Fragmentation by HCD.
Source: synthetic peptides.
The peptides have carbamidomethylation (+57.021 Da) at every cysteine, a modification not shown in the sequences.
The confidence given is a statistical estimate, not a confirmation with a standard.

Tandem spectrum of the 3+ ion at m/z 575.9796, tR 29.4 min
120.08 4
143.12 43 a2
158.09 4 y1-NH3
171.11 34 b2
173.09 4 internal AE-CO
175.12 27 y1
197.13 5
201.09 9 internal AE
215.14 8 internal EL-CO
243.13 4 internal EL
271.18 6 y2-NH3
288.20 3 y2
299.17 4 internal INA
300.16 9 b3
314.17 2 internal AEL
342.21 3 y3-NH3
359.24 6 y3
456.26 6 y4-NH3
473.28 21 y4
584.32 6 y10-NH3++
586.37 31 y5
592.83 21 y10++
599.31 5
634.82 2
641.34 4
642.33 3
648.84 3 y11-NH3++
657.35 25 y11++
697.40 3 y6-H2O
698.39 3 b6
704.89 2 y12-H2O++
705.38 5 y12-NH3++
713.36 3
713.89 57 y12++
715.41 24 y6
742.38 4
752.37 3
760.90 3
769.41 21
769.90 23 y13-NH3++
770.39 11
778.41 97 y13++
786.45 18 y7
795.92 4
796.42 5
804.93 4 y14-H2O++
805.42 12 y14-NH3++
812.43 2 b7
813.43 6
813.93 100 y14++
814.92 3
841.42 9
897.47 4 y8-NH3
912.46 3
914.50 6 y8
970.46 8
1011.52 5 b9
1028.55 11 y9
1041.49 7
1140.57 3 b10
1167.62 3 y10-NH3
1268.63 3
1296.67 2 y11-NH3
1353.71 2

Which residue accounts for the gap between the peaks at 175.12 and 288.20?
A residue mass of 113.08, that of leucine or isoleucine (L/I), matches the observed gap of 113.08.

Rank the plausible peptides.
VAELERNQAEINAIR
Confidence in the match: almost certain
Competing matches: none close

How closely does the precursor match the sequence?
By calculation the m/z is 575.9796, which means an error of 0.0 ppm.

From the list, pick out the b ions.
b2, b3, b6, b7, b9 and b10.

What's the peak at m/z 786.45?
m/z 786.45 = y7; the last 7 residues (AEINAIR), charge 1+.